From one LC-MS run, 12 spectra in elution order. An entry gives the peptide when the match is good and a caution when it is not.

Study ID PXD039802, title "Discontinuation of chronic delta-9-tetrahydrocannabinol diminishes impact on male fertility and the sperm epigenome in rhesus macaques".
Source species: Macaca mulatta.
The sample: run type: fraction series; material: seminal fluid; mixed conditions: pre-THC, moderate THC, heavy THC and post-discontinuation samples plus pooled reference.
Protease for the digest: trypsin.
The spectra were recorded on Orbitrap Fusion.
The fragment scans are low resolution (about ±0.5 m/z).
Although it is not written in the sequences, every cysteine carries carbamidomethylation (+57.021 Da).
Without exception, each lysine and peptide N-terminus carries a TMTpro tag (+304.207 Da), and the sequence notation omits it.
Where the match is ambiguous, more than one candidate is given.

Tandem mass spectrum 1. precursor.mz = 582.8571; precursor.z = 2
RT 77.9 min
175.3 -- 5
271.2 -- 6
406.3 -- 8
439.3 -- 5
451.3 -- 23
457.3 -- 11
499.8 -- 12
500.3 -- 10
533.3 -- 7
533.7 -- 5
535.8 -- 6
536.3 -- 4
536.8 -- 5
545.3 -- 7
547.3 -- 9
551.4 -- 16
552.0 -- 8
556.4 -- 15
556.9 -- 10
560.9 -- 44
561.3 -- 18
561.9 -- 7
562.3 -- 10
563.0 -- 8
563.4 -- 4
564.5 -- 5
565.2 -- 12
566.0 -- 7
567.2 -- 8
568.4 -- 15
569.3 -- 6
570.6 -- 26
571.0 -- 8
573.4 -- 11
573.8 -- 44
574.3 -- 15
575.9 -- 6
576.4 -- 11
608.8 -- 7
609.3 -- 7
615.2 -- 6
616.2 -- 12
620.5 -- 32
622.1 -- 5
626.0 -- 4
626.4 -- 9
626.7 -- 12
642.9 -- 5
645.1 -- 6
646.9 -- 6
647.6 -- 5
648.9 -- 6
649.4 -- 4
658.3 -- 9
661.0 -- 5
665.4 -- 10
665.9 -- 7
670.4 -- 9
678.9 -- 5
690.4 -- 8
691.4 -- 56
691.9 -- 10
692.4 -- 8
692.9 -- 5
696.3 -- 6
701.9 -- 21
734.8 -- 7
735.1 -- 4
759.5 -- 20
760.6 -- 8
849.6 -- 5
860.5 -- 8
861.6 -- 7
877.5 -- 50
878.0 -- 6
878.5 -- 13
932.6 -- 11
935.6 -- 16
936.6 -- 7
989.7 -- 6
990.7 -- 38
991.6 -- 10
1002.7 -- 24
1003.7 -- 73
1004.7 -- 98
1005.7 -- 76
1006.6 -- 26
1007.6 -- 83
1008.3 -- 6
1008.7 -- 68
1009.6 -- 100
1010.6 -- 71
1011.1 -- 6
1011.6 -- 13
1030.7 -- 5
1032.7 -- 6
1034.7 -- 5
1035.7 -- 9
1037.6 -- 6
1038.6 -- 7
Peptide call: TTLAWLR
Assignment confidence: 80%
Explained peaks:
- y1, 175.3
- b1, 406.3
- y3-NH3, 457.3
- y4, 545.3
- prec-H2O++, 573.8
- b3, 620.5
- y5, 658.3
- b4, 691.4
- y6, 759.5
- y6 isotope, 760.6
- a5, 849.6
- b5, 877.5
- b6, 990.7
- b6 isotope, 991.6

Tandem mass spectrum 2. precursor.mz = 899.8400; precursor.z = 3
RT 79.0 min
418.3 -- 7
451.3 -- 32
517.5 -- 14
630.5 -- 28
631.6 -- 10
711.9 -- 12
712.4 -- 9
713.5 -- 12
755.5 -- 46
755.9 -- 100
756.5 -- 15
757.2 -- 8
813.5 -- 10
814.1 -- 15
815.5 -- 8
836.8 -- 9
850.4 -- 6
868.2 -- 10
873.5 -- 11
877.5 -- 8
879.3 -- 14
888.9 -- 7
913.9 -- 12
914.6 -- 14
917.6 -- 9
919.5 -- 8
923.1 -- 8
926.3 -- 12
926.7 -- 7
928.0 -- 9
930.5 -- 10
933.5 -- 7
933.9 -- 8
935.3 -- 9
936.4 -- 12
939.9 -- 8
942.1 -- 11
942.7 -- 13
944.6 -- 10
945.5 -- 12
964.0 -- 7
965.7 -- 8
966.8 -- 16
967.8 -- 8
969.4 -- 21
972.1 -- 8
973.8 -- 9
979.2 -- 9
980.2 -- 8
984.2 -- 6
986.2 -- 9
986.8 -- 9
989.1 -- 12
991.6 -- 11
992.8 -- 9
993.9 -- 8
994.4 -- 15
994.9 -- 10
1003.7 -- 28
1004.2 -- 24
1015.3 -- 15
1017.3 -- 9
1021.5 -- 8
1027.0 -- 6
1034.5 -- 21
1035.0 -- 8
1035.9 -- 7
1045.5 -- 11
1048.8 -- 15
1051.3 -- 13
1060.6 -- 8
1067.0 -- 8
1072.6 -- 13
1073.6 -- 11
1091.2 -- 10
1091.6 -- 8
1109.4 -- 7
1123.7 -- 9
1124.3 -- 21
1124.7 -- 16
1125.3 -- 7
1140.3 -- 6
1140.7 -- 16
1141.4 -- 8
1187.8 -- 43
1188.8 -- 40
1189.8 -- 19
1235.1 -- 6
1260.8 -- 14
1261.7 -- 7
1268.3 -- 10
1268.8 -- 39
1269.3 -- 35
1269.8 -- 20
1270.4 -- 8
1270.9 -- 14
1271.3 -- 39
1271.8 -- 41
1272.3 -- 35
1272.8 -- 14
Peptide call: no reliable match

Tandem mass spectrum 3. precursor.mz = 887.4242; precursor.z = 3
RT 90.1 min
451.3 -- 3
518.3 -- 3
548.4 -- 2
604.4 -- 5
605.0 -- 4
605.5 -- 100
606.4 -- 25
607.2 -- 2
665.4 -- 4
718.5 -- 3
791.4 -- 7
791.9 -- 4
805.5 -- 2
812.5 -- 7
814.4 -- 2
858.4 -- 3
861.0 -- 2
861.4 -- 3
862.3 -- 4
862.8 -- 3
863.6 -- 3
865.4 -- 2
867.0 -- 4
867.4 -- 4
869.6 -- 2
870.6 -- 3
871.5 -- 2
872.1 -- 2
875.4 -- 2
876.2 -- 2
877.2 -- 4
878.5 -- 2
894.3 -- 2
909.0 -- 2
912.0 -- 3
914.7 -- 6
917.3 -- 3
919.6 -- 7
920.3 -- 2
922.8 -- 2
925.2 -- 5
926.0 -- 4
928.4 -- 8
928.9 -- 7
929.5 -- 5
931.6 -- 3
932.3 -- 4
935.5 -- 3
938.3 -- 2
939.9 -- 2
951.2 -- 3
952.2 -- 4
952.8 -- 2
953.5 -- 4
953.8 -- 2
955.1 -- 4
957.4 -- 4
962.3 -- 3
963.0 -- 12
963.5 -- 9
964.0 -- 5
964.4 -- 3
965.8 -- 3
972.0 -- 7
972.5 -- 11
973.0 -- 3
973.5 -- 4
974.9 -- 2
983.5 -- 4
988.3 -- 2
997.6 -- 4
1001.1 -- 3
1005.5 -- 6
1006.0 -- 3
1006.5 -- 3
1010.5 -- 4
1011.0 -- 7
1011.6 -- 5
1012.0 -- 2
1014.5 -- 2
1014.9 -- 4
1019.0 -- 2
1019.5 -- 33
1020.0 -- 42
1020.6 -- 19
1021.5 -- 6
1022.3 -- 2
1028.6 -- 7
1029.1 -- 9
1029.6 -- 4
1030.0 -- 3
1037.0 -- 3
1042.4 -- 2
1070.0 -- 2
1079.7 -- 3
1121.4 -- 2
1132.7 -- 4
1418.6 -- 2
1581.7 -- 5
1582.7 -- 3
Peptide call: NVFFCCN(deam)GNYCNSLPGK
Assignment confidence: 75%
Other possibilities: NVFFCCNGN(deam)YCNSLPGK 20%
Too few site-determining ions to place the modification firmly.
Explained peaks (best match):
- y1, 451.3
- b2, 518.3
- y3, 605.5
- y3 isotope, 606.4
- b3, 665.4
- y4, 718.5
- y5, 805.5
- b4, 812.5
- y6, 919.6
- b12++, 928.4
- b13-H2O++, 963.0
- b5, 972.5
- b14-H2O++, 1019.5
- y7, 1079.7
- b9, 1418.6
- b10, 1581.7
- b10 isotope, 1582.7

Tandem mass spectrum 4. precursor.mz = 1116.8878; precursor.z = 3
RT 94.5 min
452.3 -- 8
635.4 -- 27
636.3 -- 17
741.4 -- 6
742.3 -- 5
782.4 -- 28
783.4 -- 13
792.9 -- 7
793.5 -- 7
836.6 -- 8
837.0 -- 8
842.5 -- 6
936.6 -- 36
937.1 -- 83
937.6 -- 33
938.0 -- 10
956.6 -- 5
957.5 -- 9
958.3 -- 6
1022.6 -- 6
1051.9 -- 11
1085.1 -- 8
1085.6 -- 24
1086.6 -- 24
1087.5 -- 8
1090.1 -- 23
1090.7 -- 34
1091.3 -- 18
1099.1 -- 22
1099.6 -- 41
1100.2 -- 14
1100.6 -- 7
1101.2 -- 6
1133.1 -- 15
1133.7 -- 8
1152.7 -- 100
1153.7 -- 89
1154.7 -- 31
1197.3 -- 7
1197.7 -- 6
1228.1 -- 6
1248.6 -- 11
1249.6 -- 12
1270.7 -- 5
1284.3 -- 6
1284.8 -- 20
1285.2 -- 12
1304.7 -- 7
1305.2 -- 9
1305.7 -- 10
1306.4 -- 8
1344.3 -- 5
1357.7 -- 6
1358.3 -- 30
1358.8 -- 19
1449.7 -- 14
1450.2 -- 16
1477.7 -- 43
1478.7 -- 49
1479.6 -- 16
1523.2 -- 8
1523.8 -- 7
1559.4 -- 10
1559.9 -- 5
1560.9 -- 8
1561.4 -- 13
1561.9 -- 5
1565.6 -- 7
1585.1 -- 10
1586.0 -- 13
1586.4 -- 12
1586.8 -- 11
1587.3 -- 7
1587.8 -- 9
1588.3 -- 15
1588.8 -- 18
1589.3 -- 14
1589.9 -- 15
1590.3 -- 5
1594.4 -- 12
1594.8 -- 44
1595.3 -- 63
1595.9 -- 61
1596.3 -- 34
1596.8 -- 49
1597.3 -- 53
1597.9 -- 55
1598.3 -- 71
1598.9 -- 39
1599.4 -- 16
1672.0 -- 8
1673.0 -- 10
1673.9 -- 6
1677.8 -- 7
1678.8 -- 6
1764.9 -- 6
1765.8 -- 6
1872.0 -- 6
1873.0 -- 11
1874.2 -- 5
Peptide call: FCETNEYGGN(deam)SLSKPCIFPSIYR
Assignment confidence: 95%
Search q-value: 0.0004 | Order not shown by the fragments: C2-E3, G9-N10, S11-L12, P15-I17, P19-R23
Explained peaks:
- b1, 452.3
- y5, 635.4
- b3, 741.4
- y6, 782.4
- y6 isotope, 783.4
- y11++ or y19+++, 836.6
- b4, 842.5
- y13++, 936.6
- b5, 956.6
- y15++, 1022.6
- b6, 1085.6
- b14-H2O++, 1090.1
- b14++, 1099.1
- y9, 1152.7
- y9 isotope, 1153.7
- y18++, 1197.3
- b7, 1248.6
- b17++, 1284.3
- y20++, 1304.7
- b8, 1305.7
- b18++, 1357.7
- b10, 1477.7
- b10 isotope, 1478.7
- y10, 1585.1
- y11, 1672.0
- y11 isotope, 1673.0
- b12, 1677.8
- b12 isotope, 1678.8
- b13, 1764.9
- b13 isotope, 1765.8
- y13, 1872.0

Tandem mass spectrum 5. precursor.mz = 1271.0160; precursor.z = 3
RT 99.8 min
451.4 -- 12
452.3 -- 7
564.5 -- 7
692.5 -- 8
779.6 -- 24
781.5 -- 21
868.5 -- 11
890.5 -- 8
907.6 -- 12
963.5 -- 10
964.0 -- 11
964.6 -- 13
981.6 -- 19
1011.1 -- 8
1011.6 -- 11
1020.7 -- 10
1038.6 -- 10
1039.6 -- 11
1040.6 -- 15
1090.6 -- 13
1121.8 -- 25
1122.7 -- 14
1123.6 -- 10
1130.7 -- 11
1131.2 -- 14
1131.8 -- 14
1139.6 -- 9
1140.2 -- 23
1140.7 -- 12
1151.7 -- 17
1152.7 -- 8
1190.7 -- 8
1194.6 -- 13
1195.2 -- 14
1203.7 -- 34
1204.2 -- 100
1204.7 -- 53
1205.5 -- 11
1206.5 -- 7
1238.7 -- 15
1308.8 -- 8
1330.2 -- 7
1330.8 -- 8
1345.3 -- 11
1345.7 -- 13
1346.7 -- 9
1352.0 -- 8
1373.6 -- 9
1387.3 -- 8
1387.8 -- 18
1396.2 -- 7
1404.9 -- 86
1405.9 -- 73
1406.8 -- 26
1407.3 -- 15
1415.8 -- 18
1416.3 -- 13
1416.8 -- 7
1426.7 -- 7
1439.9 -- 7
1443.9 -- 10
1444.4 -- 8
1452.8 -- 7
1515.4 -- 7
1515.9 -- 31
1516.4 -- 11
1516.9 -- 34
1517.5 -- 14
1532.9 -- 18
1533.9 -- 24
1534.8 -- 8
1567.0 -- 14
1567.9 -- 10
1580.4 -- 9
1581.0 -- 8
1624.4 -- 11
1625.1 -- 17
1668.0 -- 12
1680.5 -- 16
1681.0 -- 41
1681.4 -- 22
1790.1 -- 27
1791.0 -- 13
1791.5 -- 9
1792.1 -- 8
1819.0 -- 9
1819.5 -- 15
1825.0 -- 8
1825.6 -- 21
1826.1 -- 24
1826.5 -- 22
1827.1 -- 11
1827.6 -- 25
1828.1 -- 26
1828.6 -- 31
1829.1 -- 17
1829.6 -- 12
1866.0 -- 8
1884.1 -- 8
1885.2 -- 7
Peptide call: FSLESLGISSLQ(deam)TSEHGTVQPGETIQSQIK
Assignment confidence: 45%
Other possibilities: FSLESLGISSLQTSEHGTVQ(deam)PGETIQSQIK 35%
Too few site-determining ions to place the modification firmly.
Explained peaks (best match):
- y1, 451.4
- y2, 564.5
- y3, 692.5
- y4, 779.6
- b4, 781.5
- b5, 868.5
- y5-NH3, 890.5
- y5, 907.6
- y15++, 964.0
- b6, 981.6
- b16++, 1011.6
- y6, 1020.7
- b7, 1038.6
- b18++, 1090.6
- y7, 1121.8
- b19-H2O++, 1131.2
- b19++, 1140.2
- b8, 1151.7
- b8 isotope, 1152.7
- b20-H2O++, 1195.2
- b20++, 1204.2
- b9, 1238.7
- b10-NH3, 1308.8
- y22++, 1330.8
- b23++, 1345.7
- y23++ or b24-H2O++, 1387.3
- b24++, 1396.2
- y10, 1404.9
- y10 isotope, 1405.9
- y24++, 1415.8
- b25-H2O++, 1443.9
- b25++, 1452.8
- y26++, 1515.9
- b26++, 1516.9
- y11, 1532.9
- y27++, 1580.4
- b28++, 1624.4
- y29++, 1680.5
- y14, 1790.1
- y14 isotope, 1791.0

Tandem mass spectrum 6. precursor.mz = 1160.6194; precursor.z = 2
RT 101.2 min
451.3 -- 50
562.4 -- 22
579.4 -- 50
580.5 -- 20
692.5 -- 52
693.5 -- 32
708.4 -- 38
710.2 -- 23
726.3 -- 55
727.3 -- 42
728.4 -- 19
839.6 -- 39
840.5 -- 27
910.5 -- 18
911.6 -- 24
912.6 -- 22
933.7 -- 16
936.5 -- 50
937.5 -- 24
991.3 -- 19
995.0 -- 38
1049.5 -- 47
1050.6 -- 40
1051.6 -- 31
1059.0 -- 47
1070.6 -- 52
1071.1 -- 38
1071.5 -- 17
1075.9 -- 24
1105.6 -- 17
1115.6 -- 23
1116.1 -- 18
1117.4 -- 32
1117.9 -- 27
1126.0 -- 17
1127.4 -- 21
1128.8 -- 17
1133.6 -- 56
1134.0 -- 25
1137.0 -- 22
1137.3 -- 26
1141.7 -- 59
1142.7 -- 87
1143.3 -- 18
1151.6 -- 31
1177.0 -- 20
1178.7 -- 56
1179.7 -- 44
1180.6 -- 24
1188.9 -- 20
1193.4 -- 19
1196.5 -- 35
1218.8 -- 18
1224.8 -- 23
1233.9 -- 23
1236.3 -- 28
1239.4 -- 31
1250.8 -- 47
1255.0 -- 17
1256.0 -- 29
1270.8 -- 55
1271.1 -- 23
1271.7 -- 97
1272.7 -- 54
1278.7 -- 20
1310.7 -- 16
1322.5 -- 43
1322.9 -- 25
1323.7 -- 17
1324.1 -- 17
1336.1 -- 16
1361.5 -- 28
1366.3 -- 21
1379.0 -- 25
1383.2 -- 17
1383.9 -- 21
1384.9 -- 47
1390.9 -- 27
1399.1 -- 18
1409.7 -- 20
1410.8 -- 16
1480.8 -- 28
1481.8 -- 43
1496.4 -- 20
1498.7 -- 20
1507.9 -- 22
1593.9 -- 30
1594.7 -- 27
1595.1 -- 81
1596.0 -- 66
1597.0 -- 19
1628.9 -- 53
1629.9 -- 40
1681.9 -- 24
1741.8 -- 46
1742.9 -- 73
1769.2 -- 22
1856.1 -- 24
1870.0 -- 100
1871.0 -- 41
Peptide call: unknown

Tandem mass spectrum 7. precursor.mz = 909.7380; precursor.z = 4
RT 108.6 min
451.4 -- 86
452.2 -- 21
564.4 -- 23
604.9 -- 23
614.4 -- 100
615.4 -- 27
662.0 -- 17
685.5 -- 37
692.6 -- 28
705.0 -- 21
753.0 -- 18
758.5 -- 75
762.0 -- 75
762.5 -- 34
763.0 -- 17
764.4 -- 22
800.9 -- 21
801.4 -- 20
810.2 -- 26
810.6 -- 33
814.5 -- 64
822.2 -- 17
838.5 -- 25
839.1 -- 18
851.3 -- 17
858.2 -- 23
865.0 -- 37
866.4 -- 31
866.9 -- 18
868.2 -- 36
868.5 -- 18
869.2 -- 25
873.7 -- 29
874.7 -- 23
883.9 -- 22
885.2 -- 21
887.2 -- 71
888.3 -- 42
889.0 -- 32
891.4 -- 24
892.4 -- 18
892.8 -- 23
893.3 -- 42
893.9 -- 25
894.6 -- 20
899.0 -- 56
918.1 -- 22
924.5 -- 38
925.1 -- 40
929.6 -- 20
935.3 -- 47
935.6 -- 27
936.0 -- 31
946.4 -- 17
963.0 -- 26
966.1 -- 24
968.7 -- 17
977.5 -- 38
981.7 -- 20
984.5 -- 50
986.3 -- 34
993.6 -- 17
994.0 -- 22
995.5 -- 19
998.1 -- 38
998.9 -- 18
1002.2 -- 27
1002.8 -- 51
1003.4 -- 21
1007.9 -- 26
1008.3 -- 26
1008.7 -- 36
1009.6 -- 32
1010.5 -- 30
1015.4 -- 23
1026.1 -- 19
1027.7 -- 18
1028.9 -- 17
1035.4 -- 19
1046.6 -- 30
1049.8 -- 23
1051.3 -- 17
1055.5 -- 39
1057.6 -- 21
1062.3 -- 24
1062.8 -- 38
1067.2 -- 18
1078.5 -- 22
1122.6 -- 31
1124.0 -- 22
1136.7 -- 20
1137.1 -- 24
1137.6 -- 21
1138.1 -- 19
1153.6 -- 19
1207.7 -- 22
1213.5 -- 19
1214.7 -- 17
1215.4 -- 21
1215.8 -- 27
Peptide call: KDITAALSNPEVFN(deam)YGVETYEAYK
Assignment confidence: 85%
Other possibilities: KDITAALSNPEVFNYGVETYEAYK picked at isotope +1 5%
Order not shown by the fragments: K1-S8, E11-V12, G16-V17
Explained peaks (best match):
- y1, 451.4
- y1 isotope, 452.2
- y2, 614.4
- y2 isotope, 615.4
- y3, 685.5
- b8++, 705.0
- b9++, 762.0
- b10++, 810.6
- y4, 814.5
- b12++, 924.5
- y5, 977.5
- b13++, 998.1
- b14++, 1055.5
- y15++, 1057.6
- y6, 1078.5
- b15++, 1137.1
- y7, 1207.7
- b17++, 1215.4

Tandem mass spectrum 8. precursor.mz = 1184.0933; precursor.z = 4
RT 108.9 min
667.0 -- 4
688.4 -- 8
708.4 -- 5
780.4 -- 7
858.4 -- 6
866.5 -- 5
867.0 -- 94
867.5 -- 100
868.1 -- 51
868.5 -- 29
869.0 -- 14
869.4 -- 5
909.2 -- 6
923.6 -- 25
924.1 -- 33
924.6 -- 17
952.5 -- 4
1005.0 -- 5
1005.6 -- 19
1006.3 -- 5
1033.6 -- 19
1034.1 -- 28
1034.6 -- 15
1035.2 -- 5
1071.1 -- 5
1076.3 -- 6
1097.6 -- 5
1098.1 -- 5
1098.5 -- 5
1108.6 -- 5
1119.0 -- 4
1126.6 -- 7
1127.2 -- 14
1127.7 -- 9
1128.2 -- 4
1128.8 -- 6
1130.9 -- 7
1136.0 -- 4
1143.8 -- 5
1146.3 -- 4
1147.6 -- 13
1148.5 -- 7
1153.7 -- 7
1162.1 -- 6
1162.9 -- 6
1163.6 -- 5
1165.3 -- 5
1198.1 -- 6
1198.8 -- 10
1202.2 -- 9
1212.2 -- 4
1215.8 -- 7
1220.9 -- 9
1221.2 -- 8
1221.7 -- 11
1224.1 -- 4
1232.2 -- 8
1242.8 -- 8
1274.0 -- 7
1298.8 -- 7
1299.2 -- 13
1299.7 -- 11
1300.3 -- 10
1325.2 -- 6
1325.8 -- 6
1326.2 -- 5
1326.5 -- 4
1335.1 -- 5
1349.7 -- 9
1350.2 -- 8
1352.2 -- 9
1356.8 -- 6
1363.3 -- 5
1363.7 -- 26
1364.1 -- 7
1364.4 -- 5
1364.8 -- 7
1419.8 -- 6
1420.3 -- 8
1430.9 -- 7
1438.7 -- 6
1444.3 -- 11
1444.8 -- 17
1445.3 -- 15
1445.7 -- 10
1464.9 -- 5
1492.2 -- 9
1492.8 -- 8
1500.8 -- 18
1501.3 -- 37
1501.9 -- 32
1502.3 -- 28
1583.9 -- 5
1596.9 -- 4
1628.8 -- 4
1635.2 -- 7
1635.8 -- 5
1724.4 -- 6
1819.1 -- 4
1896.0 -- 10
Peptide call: DTCVGDSGGPLTCDGVLQGVTSWGYIPCGSPN(deam)KPAVFVR
Assignment confidence: 50%
Other possibilities: DTCVGDSGGPLTCDGVLQ(deam)GVTSWGYIPCGSPNKPAVFVR 25%
Too few site-determining ions to place the modification firmly.
Explained peaks (best match):
- y6, 688.4
- b4, 780.4
- y13++, 867.5
- y14++, 924.1
- b6, 952.5
- y15++, 1005.6
- y16++, 1034.1
- b19++, 1097.6
- y17++, 1127.2
- b9, 1153.7
- y19++, 1221.2
- y21++, 1299.2
- b11, 1363.7
- b25++, 1444.3
- b26++, 1500.8
- b16, 1896.0

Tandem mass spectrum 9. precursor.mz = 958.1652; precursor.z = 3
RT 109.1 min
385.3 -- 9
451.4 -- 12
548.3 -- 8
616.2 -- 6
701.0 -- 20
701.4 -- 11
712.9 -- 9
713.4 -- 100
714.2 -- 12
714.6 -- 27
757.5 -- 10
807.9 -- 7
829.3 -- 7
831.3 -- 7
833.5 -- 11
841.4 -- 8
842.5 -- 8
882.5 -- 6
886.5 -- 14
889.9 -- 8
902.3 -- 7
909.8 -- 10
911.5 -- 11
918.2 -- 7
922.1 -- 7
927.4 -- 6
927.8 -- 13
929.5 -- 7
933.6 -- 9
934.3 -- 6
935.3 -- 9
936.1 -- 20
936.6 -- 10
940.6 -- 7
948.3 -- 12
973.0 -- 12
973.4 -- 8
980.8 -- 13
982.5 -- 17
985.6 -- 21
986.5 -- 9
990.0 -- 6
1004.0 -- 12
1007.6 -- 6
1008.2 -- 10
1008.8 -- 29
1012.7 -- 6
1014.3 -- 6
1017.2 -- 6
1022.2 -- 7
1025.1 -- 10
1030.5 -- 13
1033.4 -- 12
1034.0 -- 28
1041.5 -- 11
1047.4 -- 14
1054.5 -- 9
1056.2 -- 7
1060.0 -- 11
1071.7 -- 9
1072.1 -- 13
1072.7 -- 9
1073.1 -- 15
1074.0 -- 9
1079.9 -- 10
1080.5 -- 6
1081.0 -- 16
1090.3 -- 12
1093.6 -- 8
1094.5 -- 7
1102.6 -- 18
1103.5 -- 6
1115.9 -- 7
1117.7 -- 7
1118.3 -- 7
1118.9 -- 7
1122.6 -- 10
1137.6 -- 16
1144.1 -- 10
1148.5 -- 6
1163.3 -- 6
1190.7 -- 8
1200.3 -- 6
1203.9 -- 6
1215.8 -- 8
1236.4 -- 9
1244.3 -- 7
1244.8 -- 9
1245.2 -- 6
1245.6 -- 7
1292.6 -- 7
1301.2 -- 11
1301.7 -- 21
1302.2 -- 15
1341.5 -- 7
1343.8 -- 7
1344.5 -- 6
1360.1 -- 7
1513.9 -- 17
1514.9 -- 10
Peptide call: GPLVCDGVLQGITSWGSQPCALPR
Assignment confidence: 90%
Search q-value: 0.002 | Order not shown by the fragments: G1-V8, G11-I12, T13-W15, C20-A21, P23-R24
Explained peaks:
- y3, 385.3
- y5, 616.2
- y6, 713.4
- b12++, 757.5
- y7, 841.4
- b14-H2O++, 842.5
- y8-NH3, 911.5
- b16++, 973.0
- y9, 985.6
- y9 isotope, 986.5
- b17-H2O++, 1007.6
- b18-H2O++, 1071.7
- b18++, 1081.0
- b8, 1102.6
- b8 isotope, 1103.5
- b20-H2O++, 1200.3
- b9, 1215.8
- b21++, 1244.8
- b22++, 1301.2
- b10, 1343.8
- b12, 1513.9
- b12 isotope, 1514.9

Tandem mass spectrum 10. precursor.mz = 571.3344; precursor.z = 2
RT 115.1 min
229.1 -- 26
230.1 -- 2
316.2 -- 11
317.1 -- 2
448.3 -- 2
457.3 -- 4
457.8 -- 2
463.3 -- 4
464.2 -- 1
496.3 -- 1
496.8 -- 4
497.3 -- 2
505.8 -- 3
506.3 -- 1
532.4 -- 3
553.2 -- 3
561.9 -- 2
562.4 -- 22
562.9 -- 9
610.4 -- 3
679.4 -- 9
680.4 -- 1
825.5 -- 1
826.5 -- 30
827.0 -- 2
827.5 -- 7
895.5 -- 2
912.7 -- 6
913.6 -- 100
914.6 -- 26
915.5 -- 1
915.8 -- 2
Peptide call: NIFFSPL
Assignment confidence: 98%
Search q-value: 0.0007 | Order not shown by the fragments: N1-I2, P6-L7
Explained peaks:
- y2, 229.1
- y3, 316.2
- y4, 463.3
- y4 isotope, 464.2
- b2, 532.4
- prec-H2O++, 562.4
- y5, 610.4
- b3, 679.4
- b3 isotope, 680.4
- b4, 826.5
- b5-H2O, 895.5
- b5, 913.6
- b5 isotope, 914.6

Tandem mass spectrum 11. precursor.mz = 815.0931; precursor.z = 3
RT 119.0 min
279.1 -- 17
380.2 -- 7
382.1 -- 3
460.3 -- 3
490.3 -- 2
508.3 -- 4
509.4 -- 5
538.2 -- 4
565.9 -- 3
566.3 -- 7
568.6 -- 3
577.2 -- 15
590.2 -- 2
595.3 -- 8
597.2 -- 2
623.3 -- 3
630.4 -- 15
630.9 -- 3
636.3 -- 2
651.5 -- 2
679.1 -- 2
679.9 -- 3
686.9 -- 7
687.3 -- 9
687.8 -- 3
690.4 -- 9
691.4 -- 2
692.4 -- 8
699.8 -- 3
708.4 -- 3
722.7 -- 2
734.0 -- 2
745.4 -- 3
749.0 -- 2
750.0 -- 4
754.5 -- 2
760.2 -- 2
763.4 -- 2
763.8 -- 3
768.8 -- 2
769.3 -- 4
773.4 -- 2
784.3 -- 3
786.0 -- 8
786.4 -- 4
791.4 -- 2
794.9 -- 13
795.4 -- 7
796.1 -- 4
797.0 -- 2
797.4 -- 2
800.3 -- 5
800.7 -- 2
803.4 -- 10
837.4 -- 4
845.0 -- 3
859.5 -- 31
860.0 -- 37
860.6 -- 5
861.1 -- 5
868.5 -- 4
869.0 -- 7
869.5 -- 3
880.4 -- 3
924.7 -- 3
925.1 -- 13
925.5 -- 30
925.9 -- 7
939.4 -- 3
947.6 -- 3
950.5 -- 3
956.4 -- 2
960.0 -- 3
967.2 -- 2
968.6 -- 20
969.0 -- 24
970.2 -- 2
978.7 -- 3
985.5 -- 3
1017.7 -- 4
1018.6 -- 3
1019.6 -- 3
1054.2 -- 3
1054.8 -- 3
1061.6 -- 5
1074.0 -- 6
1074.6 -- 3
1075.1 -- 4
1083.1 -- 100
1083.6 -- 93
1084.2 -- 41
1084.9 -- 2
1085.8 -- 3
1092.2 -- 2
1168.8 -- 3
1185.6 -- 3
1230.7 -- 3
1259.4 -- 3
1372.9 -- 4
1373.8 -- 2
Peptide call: LQADWVLEIDTFLSQTPY
Assignment confidence: 90%
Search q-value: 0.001 | Order not shown by the fragments: L1-V6, L7-E8, P17-Y18
Explained peaks:
- y2, 279.1
- y3, 380.2
- y4, 508.3
- y5-H2O, 577.2
- y5, 595.3
- b8++, 630.4
- b9++, 687.3
- y6-H2O, 690.4
- y6, 708.4
- b11++, 794.9
- b12-H2O++, 859.5
- b13++, 925.5
- y8, 956.4
- b14++, 969.0
- b6, 1017.7
- b16++, 1083.1
- b9, 1372.9
- b9 isotope, 1373.8

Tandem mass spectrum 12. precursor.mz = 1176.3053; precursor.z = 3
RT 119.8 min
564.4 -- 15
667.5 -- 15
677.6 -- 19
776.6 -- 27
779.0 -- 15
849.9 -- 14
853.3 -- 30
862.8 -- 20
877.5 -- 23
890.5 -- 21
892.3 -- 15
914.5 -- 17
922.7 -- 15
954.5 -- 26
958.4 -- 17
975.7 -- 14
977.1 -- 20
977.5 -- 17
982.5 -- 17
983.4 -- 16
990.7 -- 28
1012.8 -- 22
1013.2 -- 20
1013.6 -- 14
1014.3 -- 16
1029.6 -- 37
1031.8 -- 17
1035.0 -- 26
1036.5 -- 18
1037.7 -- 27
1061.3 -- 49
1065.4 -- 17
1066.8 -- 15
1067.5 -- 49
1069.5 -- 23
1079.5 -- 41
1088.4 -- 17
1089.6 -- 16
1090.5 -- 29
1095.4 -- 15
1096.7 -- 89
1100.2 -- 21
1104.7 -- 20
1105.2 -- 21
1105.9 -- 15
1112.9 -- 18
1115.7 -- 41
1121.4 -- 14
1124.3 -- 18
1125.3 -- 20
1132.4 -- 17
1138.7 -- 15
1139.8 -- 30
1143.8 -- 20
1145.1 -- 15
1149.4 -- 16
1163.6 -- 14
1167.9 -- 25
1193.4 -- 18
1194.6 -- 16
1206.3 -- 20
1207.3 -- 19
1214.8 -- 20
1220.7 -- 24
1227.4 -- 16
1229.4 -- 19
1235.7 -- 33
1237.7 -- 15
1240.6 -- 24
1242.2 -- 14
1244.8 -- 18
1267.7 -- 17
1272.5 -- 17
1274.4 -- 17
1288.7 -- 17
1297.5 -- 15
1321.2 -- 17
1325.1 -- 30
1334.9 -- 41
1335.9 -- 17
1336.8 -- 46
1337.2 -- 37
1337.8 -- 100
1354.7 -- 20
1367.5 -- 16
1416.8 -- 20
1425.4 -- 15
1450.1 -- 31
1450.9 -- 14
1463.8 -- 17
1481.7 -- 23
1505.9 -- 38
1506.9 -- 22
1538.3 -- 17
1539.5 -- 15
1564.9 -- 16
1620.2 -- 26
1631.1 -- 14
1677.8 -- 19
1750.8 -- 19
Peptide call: ENFLHM(ox)SVQSDDALLGNPVNFTVILK picked at isotope +1
Assignment confidence: 90%
Order not shown by the fragments: E1-L14, G16-N17, N20-F21, L25-K26
Explained peaks:
- y2, 564.4
- a3, 667.5
- y3, 677.6
- y4, 776.6
- y5, 877.5
- b14++, 954.5
- b17++, 1096.7
- y7, 1138.7
- b18++, 1145.1
- y8, 1237.7
- b21++, 1325.1
- y9, 1334.9
- y9 isotope, 1335.9
- b23++, 1425.4
- y11, 1505.9
- y11 isotope, 1506.9